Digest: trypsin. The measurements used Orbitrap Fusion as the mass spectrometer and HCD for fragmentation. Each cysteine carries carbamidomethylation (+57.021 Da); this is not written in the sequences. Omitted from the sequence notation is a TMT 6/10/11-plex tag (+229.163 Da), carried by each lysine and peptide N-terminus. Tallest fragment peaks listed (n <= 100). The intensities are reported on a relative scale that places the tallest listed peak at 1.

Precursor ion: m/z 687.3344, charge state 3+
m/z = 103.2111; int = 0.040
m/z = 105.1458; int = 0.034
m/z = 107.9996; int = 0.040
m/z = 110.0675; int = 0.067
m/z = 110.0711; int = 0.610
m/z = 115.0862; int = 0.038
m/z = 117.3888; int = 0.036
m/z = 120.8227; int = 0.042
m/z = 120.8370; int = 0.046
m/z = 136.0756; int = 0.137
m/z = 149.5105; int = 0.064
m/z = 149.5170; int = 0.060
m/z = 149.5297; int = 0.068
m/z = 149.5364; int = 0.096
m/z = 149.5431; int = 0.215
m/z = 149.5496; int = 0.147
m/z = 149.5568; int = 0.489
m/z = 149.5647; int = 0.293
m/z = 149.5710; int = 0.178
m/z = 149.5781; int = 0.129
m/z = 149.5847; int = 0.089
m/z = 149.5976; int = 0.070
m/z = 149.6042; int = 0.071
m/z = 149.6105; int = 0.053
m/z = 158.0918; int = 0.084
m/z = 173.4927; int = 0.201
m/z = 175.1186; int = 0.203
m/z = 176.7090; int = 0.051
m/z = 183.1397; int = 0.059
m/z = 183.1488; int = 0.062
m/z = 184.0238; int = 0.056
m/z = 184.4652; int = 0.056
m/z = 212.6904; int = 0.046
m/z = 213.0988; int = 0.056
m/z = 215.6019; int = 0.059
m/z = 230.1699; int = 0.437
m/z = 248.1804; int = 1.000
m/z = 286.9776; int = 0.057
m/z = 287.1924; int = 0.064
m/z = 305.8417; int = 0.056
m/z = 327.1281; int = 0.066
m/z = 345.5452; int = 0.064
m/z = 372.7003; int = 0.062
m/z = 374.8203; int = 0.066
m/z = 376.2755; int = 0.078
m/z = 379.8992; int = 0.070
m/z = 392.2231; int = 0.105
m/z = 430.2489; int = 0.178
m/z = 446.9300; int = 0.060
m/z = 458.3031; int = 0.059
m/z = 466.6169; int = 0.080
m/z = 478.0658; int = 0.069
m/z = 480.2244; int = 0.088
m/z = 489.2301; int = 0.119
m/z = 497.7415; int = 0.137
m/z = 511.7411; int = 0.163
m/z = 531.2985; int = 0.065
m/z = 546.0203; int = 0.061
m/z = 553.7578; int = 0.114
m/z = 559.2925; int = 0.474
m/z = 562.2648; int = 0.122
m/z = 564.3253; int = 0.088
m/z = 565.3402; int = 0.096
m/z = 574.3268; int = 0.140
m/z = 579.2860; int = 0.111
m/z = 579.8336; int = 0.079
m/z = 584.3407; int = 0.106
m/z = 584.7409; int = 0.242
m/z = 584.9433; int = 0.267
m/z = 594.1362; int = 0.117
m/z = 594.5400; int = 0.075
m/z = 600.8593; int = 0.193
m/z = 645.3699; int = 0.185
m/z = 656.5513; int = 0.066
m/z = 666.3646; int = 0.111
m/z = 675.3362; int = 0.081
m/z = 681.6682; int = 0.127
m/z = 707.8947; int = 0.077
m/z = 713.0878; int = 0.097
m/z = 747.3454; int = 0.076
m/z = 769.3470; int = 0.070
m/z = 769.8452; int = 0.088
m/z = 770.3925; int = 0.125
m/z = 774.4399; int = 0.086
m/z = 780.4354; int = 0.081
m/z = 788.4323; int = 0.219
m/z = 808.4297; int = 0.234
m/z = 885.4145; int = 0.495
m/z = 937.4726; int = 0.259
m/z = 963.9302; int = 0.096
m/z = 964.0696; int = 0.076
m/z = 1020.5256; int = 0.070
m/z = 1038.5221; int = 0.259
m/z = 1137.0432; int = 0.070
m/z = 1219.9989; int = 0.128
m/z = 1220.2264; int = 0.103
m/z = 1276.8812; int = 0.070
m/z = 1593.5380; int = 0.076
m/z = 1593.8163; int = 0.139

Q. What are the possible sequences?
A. AEEPNDHTEYASIQAR (confidence 99%)

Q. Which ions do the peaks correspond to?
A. 110.07 [Imm-H] | 136.08 [Imm-Y] | 158.09 [y1-NH3] | 175.12 [y1] | 230.17 [intact tag] | 327.13 [internal PND] | 430.25 [b2] | 511.74 [b7 2+] | 531.30 [a3] | 559.29 [b3] | 562.26 [b8 2+] | 574.33 [y5] | 579.29 [y10-H2O 2+] | 645.37 [y6] | 770.39 [b5] | 808.43 [y7] | 885.41 [b6] | 937.47 [y8] | 1038.52 [y9]

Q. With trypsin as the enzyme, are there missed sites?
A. Missed sites: 0.

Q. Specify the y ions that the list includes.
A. y1, y5, y6, y7, y8 and y9.

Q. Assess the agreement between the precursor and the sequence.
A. Theory gives m/z 687.3343; the error is then +0.2 ppm.

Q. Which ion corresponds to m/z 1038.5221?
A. m/z 1038.5221 is assigned as y9, that is, the last 9 residues (TEYASIQAR), charge 1+.